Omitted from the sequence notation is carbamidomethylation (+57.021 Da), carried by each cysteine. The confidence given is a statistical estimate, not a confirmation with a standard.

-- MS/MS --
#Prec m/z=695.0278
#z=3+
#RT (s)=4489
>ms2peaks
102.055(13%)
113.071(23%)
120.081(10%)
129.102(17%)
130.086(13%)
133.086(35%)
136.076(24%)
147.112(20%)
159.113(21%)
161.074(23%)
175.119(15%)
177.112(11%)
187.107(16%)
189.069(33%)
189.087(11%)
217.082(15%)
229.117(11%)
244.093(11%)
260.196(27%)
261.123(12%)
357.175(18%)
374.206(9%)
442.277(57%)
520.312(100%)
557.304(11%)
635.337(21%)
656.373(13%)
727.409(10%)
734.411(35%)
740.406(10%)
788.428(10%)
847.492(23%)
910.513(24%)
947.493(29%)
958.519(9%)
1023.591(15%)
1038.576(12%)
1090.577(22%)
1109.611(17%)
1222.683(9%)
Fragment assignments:
y1 +K	147.112
y2 +L	260.196
y6	788.428
y8 +HL	1038.576
y9 +A	1109.611
y10 +I	1222.683
b2 +VS	187.107
y1-18	129.102
y1-17	130.086
y4-18	557.304
a2	159.113
imm E	102.055
Suggested sequence: VSETDTEVIAHLVNWELK, very likely
Precursor mass error: -0.8 ppm
Matched intensity: 23%
Cleavages seen: 7 of 17
Neutral mass: 2082.062 Da
Stretches of unproven order: V1-S2, E3-V8, H11-L12, V13-E16

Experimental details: Digestion: trypsin. Acquisition details: instrument Q Exactive HF, fragmentation HCD.